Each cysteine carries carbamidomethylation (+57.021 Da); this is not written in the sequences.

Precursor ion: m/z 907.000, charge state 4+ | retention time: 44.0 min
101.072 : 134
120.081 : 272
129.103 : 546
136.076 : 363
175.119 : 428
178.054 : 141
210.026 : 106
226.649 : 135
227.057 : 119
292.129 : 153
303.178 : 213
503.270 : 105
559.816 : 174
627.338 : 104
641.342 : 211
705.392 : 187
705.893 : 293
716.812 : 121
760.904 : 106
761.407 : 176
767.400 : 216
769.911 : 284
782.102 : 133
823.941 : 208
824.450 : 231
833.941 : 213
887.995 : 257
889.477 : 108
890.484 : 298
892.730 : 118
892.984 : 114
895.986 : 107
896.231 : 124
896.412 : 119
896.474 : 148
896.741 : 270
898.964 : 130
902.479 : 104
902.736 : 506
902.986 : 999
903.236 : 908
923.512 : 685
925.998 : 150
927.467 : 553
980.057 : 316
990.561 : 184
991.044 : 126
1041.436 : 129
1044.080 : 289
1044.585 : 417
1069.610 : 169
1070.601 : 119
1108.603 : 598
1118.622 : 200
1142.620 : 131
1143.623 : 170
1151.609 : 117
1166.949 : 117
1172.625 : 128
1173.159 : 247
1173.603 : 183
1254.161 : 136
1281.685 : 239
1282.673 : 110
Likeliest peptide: KGMFRTVGQLYKEQLAKLMATLRNTNPNFVR
Estimated confidence: probable
Elemental formula: C161H266N48O43S2
Calculated monoisotopic mass: 3623.9545 Da
Backbone bonds with an ion: 11 of 30
Source protein: Myosin-9 (MYH9, P35579)
Location: 640-670
Taxon: Homo sapiens
Peak labels: 175.119: y1 | 767.400: y13²⁺ | 823.941: y14²⁺ | 887.995: y15²⁺ | 923.512: y16²⁺ | 980.057: y17²⁺ | 1044.080: y18²⁺ | 1108.603: y19²⁺ | 782.102: y20³⁺ | 503.270: b9²⁺ | 1118.622: b10 | 559.816: b10²⁺ | 1281.685: b11 | 641.342: b11²⁺ | 705.392: b12²⁺ | 769.911: b13²⁺ | 833.941: b14²⁺ | 890.484: b15²⁺ | 925.998: b16²⁺ | 760.904: b13-H2O²⁺ | 761.407: b13-NH3²⁺ | 902.736: precursor-NH3⁴⁺ | 101.072: immonium Q | 120.081: immonium F | 136.076: immonium Y | 705.893: b12²⁺ 13C | 902.986: precursor-NH3⁴⁺ 13C | 903.236: precursor-NH3⁴⁺ 13C2 | 1044.585: y18²⁺ 13C

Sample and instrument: The sample originates from Homo sapiens. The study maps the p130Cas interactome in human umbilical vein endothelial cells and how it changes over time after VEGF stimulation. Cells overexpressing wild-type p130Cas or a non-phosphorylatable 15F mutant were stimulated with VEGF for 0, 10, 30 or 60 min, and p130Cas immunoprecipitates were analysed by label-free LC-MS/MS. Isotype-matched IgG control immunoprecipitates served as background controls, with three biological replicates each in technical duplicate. Experimental condition: strain: HUVEC; material: endothelial cell lysate immunoprecipitate; treatment: VEGF; time: 60 min; method: nanoLC-MS/MS Q Exactive, label-free DDA. The proteins underwent trypsin digestion. Precursor fragmentation: HCD.